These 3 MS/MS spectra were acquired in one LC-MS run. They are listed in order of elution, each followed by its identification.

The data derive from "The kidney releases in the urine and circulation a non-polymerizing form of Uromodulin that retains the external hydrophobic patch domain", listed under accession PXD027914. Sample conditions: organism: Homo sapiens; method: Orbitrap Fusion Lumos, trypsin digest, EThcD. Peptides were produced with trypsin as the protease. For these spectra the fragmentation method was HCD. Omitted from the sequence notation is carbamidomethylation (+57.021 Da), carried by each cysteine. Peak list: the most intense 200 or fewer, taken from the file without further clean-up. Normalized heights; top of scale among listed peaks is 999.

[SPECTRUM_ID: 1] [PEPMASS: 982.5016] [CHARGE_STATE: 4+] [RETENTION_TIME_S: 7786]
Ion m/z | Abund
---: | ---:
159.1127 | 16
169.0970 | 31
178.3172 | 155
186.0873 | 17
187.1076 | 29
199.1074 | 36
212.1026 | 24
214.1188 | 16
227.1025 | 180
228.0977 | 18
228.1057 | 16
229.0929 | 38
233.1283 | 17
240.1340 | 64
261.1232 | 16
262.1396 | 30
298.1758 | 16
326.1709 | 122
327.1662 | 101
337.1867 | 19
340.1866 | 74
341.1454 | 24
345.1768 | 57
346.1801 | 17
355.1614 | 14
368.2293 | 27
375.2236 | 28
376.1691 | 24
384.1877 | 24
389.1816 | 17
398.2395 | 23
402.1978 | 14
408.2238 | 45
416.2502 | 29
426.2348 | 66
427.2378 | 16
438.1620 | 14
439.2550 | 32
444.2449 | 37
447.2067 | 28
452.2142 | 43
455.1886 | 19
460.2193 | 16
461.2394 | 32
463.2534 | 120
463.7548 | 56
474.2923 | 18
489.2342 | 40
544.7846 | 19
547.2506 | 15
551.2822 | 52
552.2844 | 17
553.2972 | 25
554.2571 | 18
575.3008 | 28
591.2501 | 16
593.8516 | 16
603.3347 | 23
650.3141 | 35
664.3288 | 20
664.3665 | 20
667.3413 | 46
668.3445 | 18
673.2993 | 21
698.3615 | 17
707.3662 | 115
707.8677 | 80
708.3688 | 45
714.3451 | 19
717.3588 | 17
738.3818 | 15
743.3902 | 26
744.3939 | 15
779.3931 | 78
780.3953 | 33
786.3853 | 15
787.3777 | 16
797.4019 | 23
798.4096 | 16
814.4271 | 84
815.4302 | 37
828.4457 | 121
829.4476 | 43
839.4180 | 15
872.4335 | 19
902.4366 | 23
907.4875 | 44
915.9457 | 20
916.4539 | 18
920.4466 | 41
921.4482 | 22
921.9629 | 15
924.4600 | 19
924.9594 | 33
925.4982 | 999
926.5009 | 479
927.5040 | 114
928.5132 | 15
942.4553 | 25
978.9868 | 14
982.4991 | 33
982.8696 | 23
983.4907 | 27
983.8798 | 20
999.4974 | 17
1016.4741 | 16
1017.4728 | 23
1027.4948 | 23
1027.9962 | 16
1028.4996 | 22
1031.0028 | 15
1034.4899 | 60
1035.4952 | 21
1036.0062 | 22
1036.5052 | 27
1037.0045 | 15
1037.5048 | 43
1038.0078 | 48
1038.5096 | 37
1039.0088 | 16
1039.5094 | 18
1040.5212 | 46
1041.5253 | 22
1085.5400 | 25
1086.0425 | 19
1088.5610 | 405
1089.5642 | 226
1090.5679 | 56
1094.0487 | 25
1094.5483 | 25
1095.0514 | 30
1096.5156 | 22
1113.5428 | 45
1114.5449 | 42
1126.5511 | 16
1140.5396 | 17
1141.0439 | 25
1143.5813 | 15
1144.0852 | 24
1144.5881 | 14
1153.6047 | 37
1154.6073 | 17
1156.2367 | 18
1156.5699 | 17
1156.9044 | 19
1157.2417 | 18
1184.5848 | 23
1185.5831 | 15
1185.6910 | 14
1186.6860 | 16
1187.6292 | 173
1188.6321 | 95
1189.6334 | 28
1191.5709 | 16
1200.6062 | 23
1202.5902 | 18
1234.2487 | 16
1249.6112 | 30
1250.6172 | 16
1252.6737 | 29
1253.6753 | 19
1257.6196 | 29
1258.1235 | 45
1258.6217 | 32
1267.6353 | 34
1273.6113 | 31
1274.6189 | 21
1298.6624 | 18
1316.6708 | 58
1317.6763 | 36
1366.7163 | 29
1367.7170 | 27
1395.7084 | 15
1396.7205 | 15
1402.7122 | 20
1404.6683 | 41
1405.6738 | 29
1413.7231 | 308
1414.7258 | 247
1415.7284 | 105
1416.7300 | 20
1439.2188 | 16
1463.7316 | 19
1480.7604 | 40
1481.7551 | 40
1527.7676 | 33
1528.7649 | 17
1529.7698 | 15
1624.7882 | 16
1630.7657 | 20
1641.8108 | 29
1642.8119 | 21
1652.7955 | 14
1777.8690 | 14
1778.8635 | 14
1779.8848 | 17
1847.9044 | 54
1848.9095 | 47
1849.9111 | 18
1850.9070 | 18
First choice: VSASVGYANANPAAKPFMAPELVNNPEVYPPQEVLDK - confident
Precursor mass error: +5.4 ppm
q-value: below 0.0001
Measured neutral mass: 3925.977 Da
Fragment ions: 159.1127 is a2, 169.0970 is b2-H2O, 186.0873 is int AN, 187.1076 is b2, 199.1074 is int PE-CO, 212.1026 is int NP, 214.1188 is int VN, 227.1025 is int PE, 228.1057 is int PE 13C, 229.0929 is int NN, 233.1283 is int YP-CO, 240.1340 is b3-H2O, 261.1232 is int YP, 262.1396 is y2, 326.1709 is int PEV, 327.1662 is b4-H2O, 340.1866 is int PEL, 341.1454 is int NPE, 345.1768 is b4, 346.1801 is b4 13C, 355.1614 is int PQE, 368.2293 is int PAAK, 375.2236 is y3, 376.1691 is int PFM, 416.2502 is a5, 426.2348 is b5-H2O, 427.2378 is b5-H2O 13C, 439.2550 is int PELV, 444.2449 is b5, 447.2067 is int PFMA, 452.2142 is int PPQE, 455.1886 is int NNPE, 463.2534 is y8++, 463.7548 is y8++ 13C, 474.2923 is y4, 489.2342 is int PEVY, 544.7846 is y9++, 551.2822 is int PPQEV, 552.2844 is int PPQEV 13C, 553.2972 is int PELVN, 603.3347 is y5, 664.3288 is b7, 664.3665 is int PPQEVL, 667.3413 is int PELVNN, 668.3445 is int PELVNN 13C, 673.2993 is int PFMAPE, 698.3615 is y12-H2O++, 707.3662 is y12++, 707.8677 is y12++ 13C, 708.3688 is y12++ 13C2, 717.3588 is b8-H2O, 828.4457 is y7, 829.4476 is y7 13C, 902.4366 is b10-H2O, 907.4875 is y8-H2O, 915.9457 is b19-NH3++, 916.4539 is b19-NH3++ 13C, 920.4466 is b10, 921.4482 is b10 13C, 924.4600 is b19++, 924.9594 is b19++ 13C, 925.4982 is y8, 926.5009 is y8 13C, 927.5040 is y8 13C2, 928.5132 is y8 13C3, 982.4991 is p++++, 1016.4741 is b11-H2O, 1034.4899 is b11, 1035.4952 is b11 13C, 1036.5052 is b11 13C2, 1037.5048 is b21++, 1038.0078 is b21++ 13C, 1038.5096 is b21++ 13C2, 1039.0088 is b21++ 13C3, 1085.5400 is b22-NH3++, 1086.0425 is b22-NH3++ 13C, 1088.5610 is y9, 1089.5642 is y9 13C, 1090.5679 is y9 13C2, 1094.0487 is b22++, 1094.5483 is b22++ 13C, 1095.0514 is b22++ 13C2, 1143.5813 is b23++, 1144.0852 is b23++ 13C, 1144.5881 is b23++ 13C2, 1187.6292 is y10, 1188.6321 is y10 13C, 1189.6334 is y10 13C2, 1200.6062 is b24++, 1202.5902 is b13, 1257.6196 is b25++, 1258.1235 is b25++ 13C, 1258.6217 is b25++ 13C2, 1273.6113 is b14, 1274.6189 is b14 13C, 1298.6624 is y11-H2O, 1316.6708 is y11, 1317.6763 is y11 13C, 1395.7084 is y12-H2O, 1396.7205 is y12-H2O 13C, 1413.7231 is y12, 1414.7258 is y12 13C, 1415.7284 is y12 13C2, 1416.7300 is y12 13C3, 1480.7604 is b16-H2O, 1481.7551 is b16-H2O 13C, 1527.7676 is y13, 1528.7649 is y13 13C, 1529.7698 is y13 13C2, 1624.7882 is y14-NH3, 1641.8108 is y14, 1642.8119 is y14 13C, 1847.9044 is b19, 1848.9095 is b19 13C, 1849.9111 is b19 13C2, 1850.9070 is b19 13C3

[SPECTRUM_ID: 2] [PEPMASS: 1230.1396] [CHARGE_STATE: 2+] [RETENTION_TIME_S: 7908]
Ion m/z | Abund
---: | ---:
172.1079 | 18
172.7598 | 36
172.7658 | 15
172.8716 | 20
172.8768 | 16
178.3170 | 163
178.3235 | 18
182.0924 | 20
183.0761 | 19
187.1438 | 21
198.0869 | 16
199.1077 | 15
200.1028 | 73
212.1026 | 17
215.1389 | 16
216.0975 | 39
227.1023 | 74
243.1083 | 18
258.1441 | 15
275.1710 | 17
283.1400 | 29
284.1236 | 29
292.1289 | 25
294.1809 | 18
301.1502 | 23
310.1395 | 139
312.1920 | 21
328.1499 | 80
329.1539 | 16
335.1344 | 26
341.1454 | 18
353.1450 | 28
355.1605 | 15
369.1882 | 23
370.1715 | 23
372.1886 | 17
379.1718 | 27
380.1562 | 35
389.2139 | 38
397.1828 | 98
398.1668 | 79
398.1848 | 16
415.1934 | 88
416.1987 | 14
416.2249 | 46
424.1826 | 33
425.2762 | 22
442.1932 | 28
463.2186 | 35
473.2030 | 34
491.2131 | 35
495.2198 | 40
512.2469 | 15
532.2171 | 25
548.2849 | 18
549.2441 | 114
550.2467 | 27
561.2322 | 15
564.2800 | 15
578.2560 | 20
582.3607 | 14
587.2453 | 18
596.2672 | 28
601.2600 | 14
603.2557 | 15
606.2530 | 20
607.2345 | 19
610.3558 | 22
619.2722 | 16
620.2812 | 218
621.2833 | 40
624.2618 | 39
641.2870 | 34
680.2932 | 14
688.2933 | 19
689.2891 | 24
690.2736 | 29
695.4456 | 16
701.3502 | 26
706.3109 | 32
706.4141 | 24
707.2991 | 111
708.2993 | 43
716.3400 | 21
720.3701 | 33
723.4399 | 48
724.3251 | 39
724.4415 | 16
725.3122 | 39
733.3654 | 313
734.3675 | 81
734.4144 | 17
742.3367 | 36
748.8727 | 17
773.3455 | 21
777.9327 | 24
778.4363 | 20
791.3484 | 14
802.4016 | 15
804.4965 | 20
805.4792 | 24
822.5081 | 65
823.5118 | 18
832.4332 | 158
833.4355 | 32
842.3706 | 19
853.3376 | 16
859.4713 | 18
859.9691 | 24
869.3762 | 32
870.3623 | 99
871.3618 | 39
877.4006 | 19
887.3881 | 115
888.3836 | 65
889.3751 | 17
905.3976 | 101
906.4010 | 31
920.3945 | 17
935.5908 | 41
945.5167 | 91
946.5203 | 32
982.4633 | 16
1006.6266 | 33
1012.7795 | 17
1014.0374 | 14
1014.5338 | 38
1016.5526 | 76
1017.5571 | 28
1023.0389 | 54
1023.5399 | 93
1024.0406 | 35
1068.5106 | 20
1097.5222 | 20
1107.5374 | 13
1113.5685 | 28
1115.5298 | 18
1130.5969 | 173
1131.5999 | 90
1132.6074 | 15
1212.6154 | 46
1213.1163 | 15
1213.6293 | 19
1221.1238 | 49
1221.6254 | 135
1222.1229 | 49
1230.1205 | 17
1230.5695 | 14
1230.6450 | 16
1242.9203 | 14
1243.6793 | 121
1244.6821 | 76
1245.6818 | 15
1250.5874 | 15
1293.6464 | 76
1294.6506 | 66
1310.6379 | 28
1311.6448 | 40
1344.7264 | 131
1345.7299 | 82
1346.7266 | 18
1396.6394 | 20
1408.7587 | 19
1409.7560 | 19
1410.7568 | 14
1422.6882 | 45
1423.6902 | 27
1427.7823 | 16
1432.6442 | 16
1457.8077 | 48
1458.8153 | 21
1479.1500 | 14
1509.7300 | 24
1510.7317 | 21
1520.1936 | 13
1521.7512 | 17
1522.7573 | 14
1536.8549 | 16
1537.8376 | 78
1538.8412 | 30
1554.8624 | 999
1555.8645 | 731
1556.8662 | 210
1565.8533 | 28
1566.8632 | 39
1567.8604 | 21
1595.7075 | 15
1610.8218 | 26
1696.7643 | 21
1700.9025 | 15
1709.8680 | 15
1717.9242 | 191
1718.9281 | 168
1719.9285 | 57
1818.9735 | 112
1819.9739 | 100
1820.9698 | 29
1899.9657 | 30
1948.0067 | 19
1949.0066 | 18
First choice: QATNPETYPLTLNALVLACNQK - confident
Precursor mass error: +4.9 ppm
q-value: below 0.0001
Measured neutral mass: 2458.265 Da
Fragment ions: 172.1079 is a2, 182.0924 is b2-H2O, 183.0761 is b2-NH3, 187.1438 is int LT-CO, 198.0869 is int TN-H2O, 199.1077 is int PE-CO, 200.1028 is b2, 212.1026 is int NP, 215.1389 is int LT, 216.0975 is int TN, 227.1023 is int PE, 243.1083 is int NQ, 258.1441 is y2-NH3, 275.1710 is y2, 283.1400 is b3-H2O, 284.1236 is b3-NH3, 294.1809 is int PLT-H2O, 301.1502 is b3, 310.1395 is int PET-H2O, 312.1920 is int PLT, 328.1499 is int PET, 329.1539 is int PET 13C, 341.1454 is int NPE, 372.1886 is y3-NH3, 389.2139 is y3, 397.1828 is b4-H2O, 398.1668 is b4-NH3, 398.1848 is b4-H2O 13C, 415.1934 is b4, 416.1987 is b4 13C, 425.2762 is int PLTL, 442.1932 is int TNPE, 491.2131 is int PETY, 495.2198 is b5-NH3, 512.2469 is b5, 532.2171 is y4-NH3, 549.2441 is y4, 550.2467 is y4 13C, 603.2557 is y5-NH3, 610.3558 is int PLTLNA, 620.2812 is y5, 621.2833 is y5 13C, 624.2618 is b6-NH3, 641.2870 is b6, 701.3502 is int PETYPL, 716.3400 is y6-NH3, 724.3251 is b7-H2O, 725.3122 is b7-NH3, 733.3654 is y6, 734.3675 is y6 13C, 742.3367 is b7, 777.9327 is y14++, 778.4363 is y14++ 13C, 832.4332 is y7, 833.4355 is y7 13C, 859.4713 is y15++, 859.9691 is y15++ 13C, 877.4006 is a8, 887.3881 is b8-H2O, 888.3836 is b8-H2O 13C, 905.3976 is b8, 906.4010 is b8 13C, 945.5167 is y8, 946.5203 is y8 13C, 1014.0374 is y18-H2O++, 1014.5338 is y18-NH3++, 1016.5526 is y9, 1017.5571 is y9 13C, 1023.0389 is y18++, 1023.5399 is y18++ 13C, 1024.0406 is y18++ 13C2, 1097.5222 is b10-H2O, 1113.5685 is y10-NH3, 1115.5298 is b10, 1130.5969 is y10, 1131.5999 is y10 13C, 1132.6074 is y10 13C2, 1221.1238 is p-H2O++, 1221.6254 is p-NH3++, 1222.1229 is p-NH3++ 13C, 1243.6793 is y11, 1244.6821 is y11 13C, 1245.6818 is y11 13C2, 1311.6448 is b12-H2O, 1344.7264 is y12, 1345.7299 is y12 13C, 1346.7266 is y12 13C2, 1457.8077 is y13, 1458.8153 is y13 13C, 1536.8549 is y14-H2O, 1537.8376 is y14-NH3, 1538.8412 is y14-NH3 13C, 1554.8624 is y14, 1555.8645 is y14 13C, 1556.8662 is y14 13C2, 1700.9025 is y15-NH3, 1709.8680 is b16-NH3, 1717.9242 is y15, 1718.9281 is y15 13C, 1719.9285 is y15 13C2, 1818.9735 is y16, 1819.9739 is y16 13C, 1820.9698 is y16 13C2, 1948.0067 is y17, 1949.0066 is y17 13C

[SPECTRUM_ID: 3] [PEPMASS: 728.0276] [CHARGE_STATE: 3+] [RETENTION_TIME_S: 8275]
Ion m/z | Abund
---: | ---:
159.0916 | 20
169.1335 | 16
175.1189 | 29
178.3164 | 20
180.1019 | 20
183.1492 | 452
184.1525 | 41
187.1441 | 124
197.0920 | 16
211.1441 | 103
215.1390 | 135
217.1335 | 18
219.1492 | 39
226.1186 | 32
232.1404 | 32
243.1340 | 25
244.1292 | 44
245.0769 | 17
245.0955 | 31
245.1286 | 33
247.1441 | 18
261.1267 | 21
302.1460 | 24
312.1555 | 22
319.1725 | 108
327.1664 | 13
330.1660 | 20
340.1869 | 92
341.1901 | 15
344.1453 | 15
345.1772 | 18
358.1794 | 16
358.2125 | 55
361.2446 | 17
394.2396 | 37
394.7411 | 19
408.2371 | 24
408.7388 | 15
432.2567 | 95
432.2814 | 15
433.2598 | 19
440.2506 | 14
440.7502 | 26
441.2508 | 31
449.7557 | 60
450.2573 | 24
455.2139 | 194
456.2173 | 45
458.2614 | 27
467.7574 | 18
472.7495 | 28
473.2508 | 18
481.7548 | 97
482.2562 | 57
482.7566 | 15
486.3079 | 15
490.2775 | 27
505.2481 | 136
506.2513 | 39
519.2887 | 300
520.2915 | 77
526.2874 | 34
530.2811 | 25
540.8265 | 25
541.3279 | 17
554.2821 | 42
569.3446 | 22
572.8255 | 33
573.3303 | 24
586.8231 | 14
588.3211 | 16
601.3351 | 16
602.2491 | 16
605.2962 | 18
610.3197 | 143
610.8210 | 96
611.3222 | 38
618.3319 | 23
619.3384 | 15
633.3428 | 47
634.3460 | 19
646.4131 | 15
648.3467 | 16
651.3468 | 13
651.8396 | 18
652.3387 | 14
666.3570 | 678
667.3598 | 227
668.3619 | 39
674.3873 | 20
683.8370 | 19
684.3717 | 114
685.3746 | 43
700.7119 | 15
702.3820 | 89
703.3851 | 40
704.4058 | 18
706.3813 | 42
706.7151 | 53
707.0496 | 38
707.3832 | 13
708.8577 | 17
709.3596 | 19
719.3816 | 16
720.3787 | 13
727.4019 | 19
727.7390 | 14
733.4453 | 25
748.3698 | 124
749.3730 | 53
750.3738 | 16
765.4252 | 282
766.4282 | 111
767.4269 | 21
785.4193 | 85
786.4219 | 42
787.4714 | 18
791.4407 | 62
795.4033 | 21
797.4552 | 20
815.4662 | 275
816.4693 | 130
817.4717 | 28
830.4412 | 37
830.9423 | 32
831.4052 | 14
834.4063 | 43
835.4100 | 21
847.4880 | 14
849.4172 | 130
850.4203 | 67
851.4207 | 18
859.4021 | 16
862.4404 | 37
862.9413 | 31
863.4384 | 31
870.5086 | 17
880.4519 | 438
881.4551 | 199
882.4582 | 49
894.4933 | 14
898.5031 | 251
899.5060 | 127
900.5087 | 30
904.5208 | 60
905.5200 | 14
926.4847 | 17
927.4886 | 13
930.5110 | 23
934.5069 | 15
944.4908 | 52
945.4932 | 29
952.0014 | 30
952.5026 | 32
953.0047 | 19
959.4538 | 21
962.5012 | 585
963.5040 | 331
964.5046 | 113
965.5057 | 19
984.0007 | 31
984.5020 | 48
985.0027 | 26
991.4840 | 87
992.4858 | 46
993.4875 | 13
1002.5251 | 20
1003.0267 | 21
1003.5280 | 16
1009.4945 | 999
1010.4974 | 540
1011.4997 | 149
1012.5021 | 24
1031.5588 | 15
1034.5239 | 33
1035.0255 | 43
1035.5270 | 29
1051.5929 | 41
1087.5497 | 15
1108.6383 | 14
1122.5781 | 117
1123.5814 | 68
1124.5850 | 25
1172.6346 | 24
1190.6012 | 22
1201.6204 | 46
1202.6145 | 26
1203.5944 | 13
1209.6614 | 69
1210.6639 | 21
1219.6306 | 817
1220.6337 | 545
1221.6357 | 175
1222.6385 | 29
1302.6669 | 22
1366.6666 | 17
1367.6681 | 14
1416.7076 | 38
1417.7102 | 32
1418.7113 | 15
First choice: IEWSSLFEGDNGNSTLATIK - fairly confident
Precursor mass error: +0.9 ppm
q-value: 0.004
Measured neutral mass: 2181.061 Da
Fragment ions: 159.0916 is immonium W, 215.1390 is a2, 243.1340 is b2, 361.2446 is y3, 432.2814 is y4, 646.4131 is y6, 733.4453 is y7, 847.4880 is y8, 1190.6012 is y12